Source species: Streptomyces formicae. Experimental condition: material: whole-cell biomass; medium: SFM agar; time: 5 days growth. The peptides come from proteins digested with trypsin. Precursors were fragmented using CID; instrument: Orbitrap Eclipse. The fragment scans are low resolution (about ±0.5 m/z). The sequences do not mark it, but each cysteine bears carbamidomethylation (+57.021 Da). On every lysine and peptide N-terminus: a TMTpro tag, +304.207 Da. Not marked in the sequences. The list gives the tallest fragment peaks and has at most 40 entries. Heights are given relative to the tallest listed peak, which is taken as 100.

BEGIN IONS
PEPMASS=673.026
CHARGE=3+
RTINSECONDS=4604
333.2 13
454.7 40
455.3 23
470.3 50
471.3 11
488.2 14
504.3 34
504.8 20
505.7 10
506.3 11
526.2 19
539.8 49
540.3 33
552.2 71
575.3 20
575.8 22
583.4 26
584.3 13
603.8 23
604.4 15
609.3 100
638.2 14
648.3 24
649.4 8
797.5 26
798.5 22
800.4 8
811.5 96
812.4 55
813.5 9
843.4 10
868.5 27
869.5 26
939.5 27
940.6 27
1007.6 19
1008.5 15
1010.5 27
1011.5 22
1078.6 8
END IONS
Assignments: 333.2 is y3, 454.7 is b5++, 470.3 is y4, 471.3 is y4 iso1, 504.3 is b6++, 506.3 is y10++, 539.8 is b7++, 575.8 is b8++, 583.4 is y5, 584.3 is y5 iso1, 603.8 is y12++, 648.3 is b3, 649.4 is b3 iso1, 797.5 is y7, 800.4 is y15++, 811.5 is b4, 812.4 is b4 iso1, 843.4 is b13++, 868.5 is y8, 939.5 is y9, 1007.6 is b6, 1008.5 is b6 iso1, 1010.5 is y10, 1078.6 is b7
Candidate: LDDYPVAAADVLHTGR
How sure: 0.99
Calculated mass: 2016.0601 Da
Backbone bonds with an ion: 11 of 15
Protein's organism: Streptomyces formicae
Order not shown by the fragments: D10-V11, T14-R16